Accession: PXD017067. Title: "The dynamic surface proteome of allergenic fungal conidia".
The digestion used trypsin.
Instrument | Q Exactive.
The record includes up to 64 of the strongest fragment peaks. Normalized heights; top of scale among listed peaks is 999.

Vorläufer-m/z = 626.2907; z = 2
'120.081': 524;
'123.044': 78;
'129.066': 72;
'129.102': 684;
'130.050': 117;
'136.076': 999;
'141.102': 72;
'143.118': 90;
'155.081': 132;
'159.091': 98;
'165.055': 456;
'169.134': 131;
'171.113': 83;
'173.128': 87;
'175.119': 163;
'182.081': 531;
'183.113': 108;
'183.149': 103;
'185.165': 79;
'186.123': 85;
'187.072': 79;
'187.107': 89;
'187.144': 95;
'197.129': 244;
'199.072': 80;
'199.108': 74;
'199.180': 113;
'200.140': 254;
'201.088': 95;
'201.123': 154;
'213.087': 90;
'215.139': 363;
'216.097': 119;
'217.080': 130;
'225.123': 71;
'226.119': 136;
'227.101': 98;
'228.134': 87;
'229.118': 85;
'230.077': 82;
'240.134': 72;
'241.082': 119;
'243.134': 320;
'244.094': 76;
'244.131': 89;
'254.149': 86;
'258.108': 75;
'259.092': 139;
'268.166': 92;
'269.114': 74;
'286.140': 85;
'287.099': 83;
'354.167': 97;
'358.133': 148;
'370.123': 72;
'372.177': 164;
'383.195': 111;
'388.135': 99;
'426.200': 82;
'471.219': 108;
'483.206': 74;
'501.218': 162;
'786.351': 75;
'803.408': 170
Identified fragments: {"imm Y": 136.076, "y1": 182.081, "a2": 215.139, "b2": 243.134, "b3": 372.177, "b4": 501.218, "int(GDNA)": 358.133, "int(EEE)": 388.135, "b3-H2O": 354.167, "int(LGD)": 286.140, "int(GDN)": 287.099, "b7": 786.351, "b4-H2O": 483.206, "int(EEE-H2O)": 370.123, "b2-H2O": 225.123}
Potential peptides:
  IEEELGDNAVY	almost certain, 99%
Modifications: none
Precursor mass error: +0.1 ppm
Share of listed intensity explained: 34%
Bonds covered: 5 of 10
Protein match: Enolase (ENO, Q9HDT3)
Position in protein: 417-427
Neutral mass: 1250.567 Da
Residues whose order the peaks leave open: I1-E2, L5-D7, N8-V10